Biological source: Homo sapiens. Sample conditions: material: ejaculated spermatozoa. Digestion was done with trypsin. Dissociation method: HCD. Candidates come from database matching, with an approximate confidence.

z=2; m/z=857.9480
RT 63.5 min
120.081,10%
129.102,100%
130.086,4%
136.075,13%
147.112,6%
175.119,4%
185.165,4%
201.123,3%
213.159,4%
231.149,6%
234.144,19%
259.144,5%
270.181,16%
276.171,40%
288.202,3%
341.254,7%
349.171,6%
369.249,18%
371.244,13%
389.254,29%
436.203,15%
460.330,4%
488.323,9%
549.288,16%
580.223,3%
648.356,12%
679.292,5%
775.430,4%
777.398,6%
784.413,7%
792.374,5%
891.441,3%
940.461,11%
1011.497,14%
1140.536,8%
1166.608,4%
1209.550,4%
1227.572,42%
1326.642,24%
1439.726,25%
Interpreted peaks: 147.112 y1 +K, 234.144 y2 +S, 349.171 y3 +D, 436.203 y4 +S, 549.288 y5 +L, 648.356 y6 +V, 777.398 y7 +E, 940.461 y8 +Y, 1011.497 y9 +A, 1140.536 y10 +E, 1227.572 y11 +S, 1326.642 y12 +V, 1439.726 y13 +L, 784.413 y14++ +K, 276.171 b2 +FK, 389.254 b3 +L, 488.323 b4 +V, 775.430 b7 +SEA, 1166.608 b10 +YEV, 129.102 y1-H2O, 130.086 y1-NH3, 259.144 b2-NH3, 371.244 b3-H2O, 460.330 a4, 185.165 internal LV-CO, 201.123 internal LS, 213.159 internal LV, 341.254 internal KLV, 120.081 imm(F), 136.075 imm(Y)
Leading candidate: FKLVSEAYEVLSDSK - 0.99
Modified residues: none; Explained intensity: 87%; From protein: DnaJ homolog subfamily B member 8 (DNAJB8, Q8NHS0); Position in protein: 46-60; Organism: Homo sapiens; Neutral mass: 1713.881 Da